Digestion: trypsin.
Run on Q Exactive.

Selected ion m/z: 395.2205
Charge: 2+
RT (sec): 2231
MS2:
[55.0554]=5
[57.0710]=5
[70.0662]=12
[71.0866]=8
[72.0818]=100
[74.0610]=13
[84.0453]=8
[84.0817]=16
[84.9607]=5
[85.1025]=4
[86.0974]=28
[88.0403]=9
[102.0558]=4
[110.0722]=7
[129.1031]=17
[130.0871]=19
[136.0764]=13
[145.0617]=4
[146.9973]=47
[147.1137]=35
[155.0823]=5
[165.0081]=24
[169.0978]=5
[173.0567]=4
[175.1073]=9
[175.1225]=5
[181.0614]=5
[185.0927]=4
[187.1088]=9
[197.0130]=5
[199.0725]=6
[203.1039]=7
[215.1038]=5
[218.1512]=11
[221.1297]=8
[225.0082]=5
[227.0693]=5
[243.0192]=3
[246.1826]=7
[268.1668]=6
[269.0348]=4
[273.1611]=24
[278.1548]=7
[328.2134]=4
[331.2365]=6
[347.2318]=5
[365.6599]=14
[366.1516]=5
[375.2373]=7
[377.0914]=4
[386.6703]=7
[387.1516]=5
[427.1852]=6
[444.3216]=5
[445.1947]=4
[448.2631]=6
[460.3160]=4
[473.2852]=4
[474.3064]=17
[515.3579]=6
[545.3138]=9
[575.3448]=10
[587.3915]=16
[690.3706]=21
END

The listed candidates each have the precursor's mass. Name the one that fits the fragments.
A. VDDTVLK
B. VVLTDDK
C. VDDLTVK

(C)
The matched b and y ions number 5 for A, 2 for B and 7 for C.

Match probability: 99%
Explained peaks: imm(V) at 72.0818, imm(T) at 74.0610, imm(K-NH3) at 84.0817, imm(L/I) at 86.0974, imm(D) at 88.0403, y_1-H2O at 129.1031, y_1-NH3 at 130.0871, y_1 at 147.1137, a_2 at 187.1088, b_2 at 215.1038, y_2 at 246.1826, y_3 at 347.2318, int DDLT at 445.1947, y_4 at 460.3160, y_5 at 575.3448, y_6 at 690.3706